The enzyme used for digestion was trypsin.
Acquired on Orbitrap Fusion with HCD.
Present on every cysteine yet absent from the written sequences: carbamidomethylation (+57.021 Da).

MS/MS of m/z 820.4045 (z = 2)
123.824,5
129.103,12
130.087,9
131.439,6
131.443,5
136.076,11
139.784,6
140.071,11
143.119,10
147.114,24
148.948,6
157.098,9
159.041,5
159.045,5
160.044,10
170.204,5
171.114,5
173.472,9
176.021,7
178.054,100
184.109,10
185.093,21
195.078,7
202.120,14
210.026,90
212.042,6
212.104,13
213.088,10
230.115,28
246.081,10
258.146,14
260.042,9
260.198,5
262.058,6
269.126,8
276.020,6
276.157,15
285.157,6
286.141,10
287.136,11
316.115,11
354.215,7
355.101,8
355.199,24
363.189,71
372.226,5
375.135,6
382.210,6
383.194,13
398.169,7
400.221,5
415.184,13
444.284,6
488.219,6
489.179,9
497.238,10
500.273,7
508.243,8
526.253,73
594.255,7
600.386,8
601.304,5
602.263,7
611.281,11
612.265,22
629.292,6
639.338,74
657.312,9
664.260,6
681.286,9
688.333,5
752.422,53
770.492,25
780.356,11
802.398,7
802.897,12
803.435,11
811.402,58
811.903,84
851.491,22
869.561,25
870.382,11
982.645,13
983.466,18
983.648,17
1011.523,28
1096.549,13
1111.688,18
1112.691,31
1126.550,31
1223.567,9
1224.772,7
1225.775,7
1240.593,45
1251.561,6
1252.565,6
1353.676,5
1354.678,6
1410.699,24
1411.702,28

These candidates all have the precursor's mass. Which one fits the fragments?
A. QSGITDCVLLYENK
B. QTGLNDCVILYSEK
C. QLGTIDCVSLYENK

Result: B, QTGLNDCVILYSEK. The matched b and y ions number 1 for A, 16 for B and 3 for C.

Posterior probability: 0.99
Assigned peaks:
129.10 → y1-H2O
130.09 → y1-NH3
136.08 → imm. Y
143.12 → int GL-CO
147.11 → y1
171.11 → int GL
202.12 → a2
212.10 → b2-H2O
213.09 → b2-NH3
230.12 → b2
258.15 → y2-H2O
269.13 → b3-H2O
276.16 → y2
285.16 → int GLN
287.14 → b3
363.19 → y3
372.23 → a4
375.14 → int DCV
382.21 → b4-H2O
383.19 → b4-NH3
400.22 → b4
488.22 → int DCVI
489.18 → int NDCV
497.24 → b5-NH3
508.24 → y4-H2O
526.25 → y4
611.28 → b6-H2O
612.27 → b6-NH3
629.29 → b6
639.34 → y5
752.42 → y6
811.40 → prec-H2O++
811.90 → prec-H2O++ M+1
851.49 → y7
870.38 → b8-H2O
983.47 → b9-H2O
1011.52 → y8
1096.55 → b10-H2O
1126.55 → y9
1223.57 → y10-NH3
1240.59 → y10
1353.68 → y11
1354.68 → y11 M+1
1410.70 → y12
1411.70 → y12 M+1